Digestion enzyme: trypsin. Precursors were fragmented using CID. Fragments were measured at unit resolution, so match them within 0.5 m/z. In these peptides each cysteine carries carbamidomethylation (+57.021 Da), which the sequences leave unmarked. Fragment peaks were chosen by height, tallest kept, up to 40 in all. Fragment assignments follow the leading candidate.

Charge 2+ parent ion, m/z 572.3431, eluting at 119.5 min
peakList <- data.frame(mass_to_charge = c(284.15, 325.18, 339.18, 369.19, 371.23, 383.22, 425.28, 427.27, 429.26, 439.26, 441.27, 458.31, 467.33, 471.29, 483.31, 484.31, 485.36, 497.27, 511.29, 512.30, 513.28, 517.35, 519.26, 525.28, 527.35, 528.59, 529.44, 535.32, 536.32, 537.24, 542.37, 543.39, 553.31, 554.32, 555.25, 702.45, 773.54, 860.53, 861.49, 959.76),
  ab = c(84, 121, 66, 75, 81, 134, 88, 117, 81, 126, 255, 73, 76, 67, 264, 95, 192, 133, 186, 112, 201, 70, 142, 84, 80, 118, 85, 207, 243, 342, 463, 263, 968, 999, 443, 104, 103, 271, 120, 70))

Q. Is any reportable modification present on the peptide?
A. None to report.

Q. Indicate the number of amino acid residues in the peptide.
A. 11 residues in total.

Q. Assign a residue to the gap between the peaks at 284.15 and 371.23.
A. The difference is 87.08, which corresponds to serine (S), residue mass 87.03.

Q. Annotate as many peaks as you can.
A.
458.31,y4
702.45,y6 +ML
773.54,y7 +A
860.53,y8 +S
959.76,y9 +V
284.15,b3 +SPV
371.23,b4 +S
441.27,y4-NH3
471.29,y9-H2O++
861.49,y8 M+1

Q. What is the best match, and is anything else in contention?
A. SPVSAMLVLVK 99%

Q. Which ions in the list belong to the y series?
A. y4, y6, y7, y8 and y9.